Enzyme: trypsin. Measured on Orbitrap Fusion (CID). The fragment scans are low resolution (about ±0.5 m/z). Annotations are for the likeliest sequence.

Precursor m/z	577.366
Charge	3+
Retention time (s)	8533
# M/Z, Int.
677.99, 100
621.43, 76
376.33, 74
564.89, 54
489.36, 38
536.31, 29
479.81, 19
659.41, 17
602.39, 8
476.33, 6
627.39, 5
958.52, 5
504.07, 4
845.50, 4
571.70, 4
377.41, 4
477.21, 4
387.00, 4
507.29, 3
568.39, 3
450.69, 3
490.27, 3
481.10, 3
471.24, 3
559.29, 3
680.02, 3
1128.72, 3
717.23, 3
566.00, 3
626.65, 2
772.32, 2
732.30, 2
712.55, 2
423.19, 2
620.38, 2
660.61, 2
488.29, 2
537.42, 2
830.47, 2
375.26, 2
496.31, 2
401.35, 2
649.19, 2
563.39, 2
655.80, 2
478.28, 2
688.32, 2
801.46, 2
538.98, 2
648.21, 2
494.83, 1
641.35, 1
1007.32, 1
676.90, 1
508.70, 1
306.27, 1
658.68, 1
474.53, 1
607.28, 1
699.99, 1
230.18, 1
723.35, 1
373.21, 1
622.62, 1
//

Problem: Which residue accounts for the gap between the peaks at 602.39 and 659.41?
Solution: gap=57.02; residue=glycine (G); residue mass=57.02

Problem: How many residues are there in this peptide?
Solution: Residues: 12.

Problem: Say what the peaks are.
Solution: y(1) +K[+229.1629] = 376.33, y(2) +L = 489.36, y(3) +L = 602.39, y(4) +G = 659.41, y(5)++ +L = 387.00, b(5) = 732.30, b(6) +I = 845.50, b(6)++ = 423.19, b(7) +L = 958.52, b(7)++ = 479.81, b(8)++ +L = 536.31, b(9) +G = 1128.72, b(9)++ = 564.89, b(10)++ +L = 621.43, b(11)++ +L = 677.99, y(1) isotope = 377.41, y(2) isotope = 490.27, y(4) isotope = 660.61

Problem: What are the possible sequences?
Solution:
* [+229.1629]-TAQSDILLGLLK[+229.1629] (prob. 0.99)